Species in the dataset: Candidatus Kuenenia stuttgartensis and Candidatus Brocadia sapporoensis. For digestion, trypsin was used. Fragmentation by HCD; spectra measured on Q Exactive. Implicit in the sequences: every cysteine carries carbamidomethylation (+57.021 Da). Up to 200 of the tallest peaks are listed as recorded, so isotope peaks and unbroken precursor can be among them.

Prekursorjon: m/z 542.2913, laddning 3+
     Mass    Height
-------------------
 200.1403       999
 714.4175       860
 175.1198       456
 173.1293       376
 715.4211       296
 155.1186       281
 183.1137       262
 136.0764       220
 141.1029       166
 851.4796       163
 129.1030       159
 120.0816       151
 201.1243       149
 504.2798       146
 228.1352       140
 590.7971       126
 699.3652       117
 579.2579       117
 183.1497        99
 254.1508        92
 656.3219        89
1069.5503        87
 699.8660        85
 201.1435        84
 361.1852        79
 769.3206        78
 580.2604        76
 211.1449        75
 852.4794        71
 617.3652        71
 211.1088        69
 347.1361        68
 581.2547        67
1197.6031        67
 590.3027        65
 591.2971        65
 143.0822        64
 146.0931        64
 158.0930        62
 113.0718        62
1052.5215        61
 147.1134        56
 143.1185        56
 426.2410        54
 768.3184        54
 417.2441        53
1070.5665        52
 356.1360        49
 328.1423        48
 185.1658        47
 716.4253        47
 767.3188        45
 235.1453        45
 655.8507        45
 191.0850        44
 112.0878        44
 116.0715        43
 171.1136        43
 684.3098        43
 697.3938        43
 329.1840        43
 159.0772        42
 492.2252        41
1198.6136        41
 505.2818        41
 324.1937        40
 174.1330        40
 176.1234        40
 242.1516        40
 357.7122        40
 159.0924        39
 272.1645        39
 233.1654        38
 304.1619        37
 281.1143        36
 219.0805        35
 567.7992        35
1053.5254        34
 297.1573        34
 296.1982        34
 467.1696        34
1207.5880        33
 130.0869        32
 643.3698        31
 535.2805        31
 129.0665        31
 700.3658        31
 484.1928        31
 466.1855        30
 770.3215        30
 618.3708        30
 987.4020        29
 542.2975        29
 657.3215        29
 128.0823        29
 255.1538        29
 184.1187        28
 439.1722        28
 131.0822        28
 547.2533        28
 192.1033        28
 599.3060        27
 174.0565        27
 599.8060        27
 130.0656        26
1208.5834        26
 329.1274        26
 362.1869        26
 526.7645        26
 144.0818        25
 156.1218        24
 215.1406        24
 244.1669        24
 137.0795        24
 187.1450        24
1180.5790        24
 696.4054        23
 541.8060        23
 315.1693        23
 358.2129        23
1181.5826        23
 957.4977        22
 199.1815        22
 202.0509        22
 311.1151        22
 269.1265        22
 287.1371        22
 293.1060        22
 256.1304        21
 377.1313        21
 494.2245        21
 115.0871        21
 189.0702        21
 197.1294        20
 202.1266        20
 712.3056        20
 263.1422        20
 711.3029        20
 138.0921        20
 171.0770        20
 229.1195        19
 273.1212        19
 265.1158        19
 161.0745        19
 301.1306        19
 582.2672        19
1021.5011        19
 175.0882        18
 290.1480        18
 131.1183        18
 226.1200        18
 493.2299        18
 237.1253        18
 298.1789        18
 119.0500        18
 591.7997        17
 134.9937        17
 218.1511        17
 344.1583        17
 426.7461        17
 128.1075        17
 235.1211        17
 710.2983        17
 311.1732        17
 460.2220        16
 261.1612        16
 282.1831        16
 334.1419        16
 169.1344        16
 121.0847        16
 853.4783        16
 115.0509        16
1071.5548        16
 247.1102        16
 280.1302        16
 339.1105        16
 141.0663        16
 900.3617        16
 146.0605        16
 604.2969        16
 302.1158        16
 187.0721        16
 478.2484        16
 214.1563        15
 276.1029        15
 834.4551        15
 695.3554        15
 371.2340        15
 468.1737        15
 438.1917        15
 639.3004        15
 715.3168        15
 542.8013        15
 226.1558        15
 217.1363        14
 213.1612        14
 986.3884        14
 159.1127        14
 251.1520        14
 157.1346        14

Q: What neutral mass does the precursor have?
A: Multiplying (m/z − 1.00728) by 3 gives a neutral mass of 1623.852 Da.

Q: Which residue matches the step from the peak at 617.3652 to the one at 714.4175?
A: The residue mass of proline (P) is 97.0528, which matches the gap of 97.0523.

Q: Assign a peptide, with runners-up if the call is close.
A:
1) NISIQW(+31.99)HPLSLER, 0.90

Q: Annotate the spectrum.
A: Imm-R-NH3 at 112.0878, y1-NH3+ at 158.0930, Imm-W at 159.0924, int IS-CO at 173.1293, int IS-CO isotope at 174.1330, y1+ at 175.1198, y1+ isotope at 176.1234, int IS-H2O at 183.1137, int PL-CO at 183.1497, int IS-H2O isotope at 184.1187, a2+ at 200.1403, int IS at 201.1243, a2+ isotope at 201.1435, int IS isotope at 202.1266, b2-NH3+ at 211.1088, int PL at 211.1449, int IQ-CO at 214.1563, b2+ at 228.1352, int HP at 235.1211, int IQ at 242.1516, y2-NH3+ at 287.1371, b3-H2O+ at 297.1573, int PLS at 298.1789, y2+ at 304.1619, int SIQ-H2O at 311.1732, b3+ at 315.1693, int W(+31.99)H-CO at 328.1423, int SIQ at 329.1840, int QW(+31.99) at 347.1361, int W(+31.99)H at 356.1360, y6++ at 357.7122, y6++ isotope at 358.2129, y3+ at 417.2441, y7++ at 426.2410, y7++ isotope at 426.7461, int IQW(+31.99) at 460.2220, int QW(+31.99)H at 484.1928, y4+ at 504.2798, y4+ isotope at 505.2818, y8-NH3++ at 526.7645, y8++ at 535.2805, int SIQW(+31.99) at 547.2533, y9-H2O++ at 590.3027, y9-NH3++ at 590.7971, y9-NH3++ isotope at 591.2971, y9-NH3++ 2nd isotope at 591.7997, y9++ at 599.3060, y9++ isotope at 599.8060, y5+ at 617.3652, y5+ isotope at 618.3708, y10++ at 655.8507, y6-H2O+ at 696.4054, y6-NH3+ at 697.3938, y11++ at 699.3652, y11++ isotope at 699.8660, y11++ 2nd isotope at 700.3658, y6+ at 714.4175, y6+ isotope at 715.4211, y6+ 2nd isotope at 716.4253, y7-NH3+ at 834.4551, y7+ at 851.4796, y7+ isotope at 852.4794, y7+ 2nd isotope at 853.4783, y8-NH3+ at 1052.5215, y8-NH3+ isotope at 1053.5254, y8+ at 1069.5503, y9-NH3+ at 1180.5790, y9-NH3+ isotope at 1181.5826, y9+ at 1197.6031, y9+ isotope at 1198.6136

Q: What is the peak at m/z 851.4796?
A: You are looking at y7+ at m/z 851.4796, which corresponds to the last 7 residues (HPLSLER), charge 1+.

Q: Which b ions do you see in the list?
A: b2 and b3.

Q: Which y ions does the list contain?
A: y1, y2, y3, y4, y5, y6, y7, y8, y9, y10 and y11.

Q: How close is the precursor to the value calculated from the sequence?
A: The m/z should be 542.2862 in theory, so the error is +9.3 ppm.